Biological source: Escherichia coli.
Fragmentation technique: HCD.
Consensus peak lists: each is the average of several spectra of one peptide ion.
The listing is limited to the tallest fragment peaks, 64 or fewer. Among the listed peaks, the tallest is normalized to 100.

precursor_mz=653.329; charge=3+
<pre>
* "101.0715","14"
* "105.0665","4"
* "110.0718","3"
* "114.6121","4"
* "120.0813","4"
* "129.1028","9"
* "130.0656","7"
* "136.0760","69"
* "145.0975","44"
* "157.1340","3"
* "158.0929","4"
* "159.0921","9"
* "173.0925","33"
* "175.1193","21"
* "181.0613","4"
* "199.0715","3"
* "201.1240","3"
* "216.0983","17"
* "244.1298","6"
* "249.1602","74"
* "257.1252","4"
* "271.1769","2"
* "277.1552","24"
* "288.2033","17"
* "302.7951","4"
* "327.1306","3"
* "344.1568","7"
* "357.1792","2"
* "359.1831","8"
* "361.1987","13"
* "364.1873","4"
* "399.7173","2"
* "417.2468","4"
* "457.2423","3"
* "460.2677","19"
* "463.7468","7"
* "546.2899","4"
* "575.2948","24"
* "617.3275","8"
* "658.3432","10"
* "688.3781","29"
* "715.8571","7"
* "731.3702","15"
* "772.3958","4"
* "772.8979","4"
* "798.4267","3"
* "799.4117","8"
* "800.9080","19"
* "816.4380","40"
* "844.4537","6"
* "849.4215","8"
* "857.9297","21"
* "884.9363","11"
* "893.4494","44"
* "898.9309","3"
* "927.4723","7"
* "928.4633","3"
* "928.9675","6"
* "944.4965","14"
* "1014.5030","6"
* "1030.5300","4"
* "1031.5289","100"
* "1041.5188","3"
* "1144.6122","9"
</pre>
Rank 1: TAANGIDREWLNAEELR, 99%
Intensity explained: 37%
Bonds covered: 16 of 16
Stretches of unproven order: none
Matched peaks:
- 145.0975: a2
- 158.0929: y1-NH3
- 159.0921: Imm-W
- 173.0925: b2
- 175.1193: y1
- 244.1298: b3
- 257.1252: AAN internal
- 271.1769: y2-NH3
- 288.2033: y2
- 357.1792: y6-H2O(2+)
- 417.2468: y3
- 546.2899: y4
- 617.3275: y5
- 658.3432: y10(2+)
- 715.8571: y11(2+)
- 731.3702: y6
- 772.3958: y12(2+)
- 772.8979: y12(2+) isotope
- 799.4117: b8
- 800.9080: y13(2+)
- 844.4537: y7
- 849.4215: y14-NH3(2+)
- 857.9297: y14(2+)
- 884.9363: y15-NH3(2+)
- 893.4494: y15(2+)
- 928.9675: y16(2+)
- 1030.5300: y8